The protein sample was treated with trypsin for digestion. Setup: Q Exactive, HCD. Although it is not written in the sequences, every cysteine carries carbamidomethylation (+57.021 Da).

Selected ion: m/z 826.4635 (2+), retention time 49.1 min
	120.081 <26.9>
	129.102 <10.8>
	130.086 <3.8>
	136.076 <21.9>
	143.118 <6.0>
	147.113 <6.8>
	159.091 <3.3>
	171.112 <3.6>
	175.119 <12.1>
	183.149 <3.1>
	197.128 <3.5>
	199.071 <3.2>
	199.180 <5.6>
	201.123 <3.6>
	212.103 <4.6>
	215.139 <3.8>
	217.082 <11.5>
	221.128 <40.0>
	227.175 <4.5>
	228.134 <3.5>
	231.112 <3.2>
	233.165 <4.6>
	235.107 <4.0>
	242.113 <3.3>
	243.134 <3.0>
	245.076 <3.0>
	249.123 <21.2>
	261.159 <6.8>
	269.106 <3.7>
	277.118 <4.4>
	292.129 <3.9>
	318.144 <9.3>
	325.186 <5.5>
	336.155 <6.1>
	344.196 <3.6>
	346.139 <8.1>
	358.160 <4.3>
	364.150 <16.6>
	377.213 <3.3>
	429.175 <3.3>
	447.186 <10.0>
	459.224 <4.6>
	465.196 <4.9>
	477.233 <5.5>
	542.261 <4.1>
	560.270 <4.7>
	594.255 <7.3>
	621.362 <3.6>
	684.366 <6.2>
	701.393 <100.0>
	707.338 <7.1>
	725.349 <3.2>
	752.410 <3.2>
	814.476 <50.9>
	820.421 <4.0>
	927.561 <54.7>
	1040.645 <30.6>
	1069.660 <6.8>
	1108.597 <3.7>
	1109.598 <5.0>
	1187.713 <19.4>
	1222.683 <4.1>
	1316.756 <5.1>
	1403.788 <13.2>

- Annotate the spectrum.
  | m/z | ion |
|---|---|
| 701.393 | y6 |
| 927.561 | y8 |
| 814.476 | y7 |
| 221.128 | a2 |
| 1040.645 | y9 |
| 120.081 | imm F |
| 249.123 | b2 |
| 1187.713 | y10 |
| 364.150 | int(FSE) |
| 1403.788 | y12 |
| 175.119 | y1 |
| 217.082 | int(SE) |
| 447.186 | b4-H2O |
| 318.144 | b3-H2O |
| 346.139 | int(FSE-H2O) |
| 594.255 | b5-H2O |
| 707.338 | b6-H2O |
| 261.159 | int(FL) |
| 684.366 | y6-NH3 |
| 336.155 | b3 |
| 199.180 | int(LL-CO) |
| 477.233 | int(SEFL) |
| 325.186 | int(LPN) |
| 1316.756 | y11 |
| 465.196 | b4 |
| 212.103 | int(PN) |
| 233.165 | int(FL-CO) |
| 227.175 | int(LL) |
| 277.118 | int(EF) |
| 820.421 | b7-H2O |
| 235.107 | int(FS) |
| 215.139 | int(LT) |
| 197.128 | int(LT-H2O) |
| 228.134 | int(NL) |
| 377.213 | y3 |
| 199.071 | int(SE-H2O) |
| 725.349 | b6 |
| 231.112 | b2-H2O |

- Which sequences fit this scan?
    TFSEFLLLPNLTTR, probability 0.90

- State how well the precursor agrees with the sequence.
  Calculated m/z 826.4563 implies an error of +8.7 ppm.

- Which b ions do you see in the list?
  b2, b3, b4 and b6.

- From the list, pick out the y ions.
  y1, y3, y6, y7, y8, y9, y10, y11 and y12.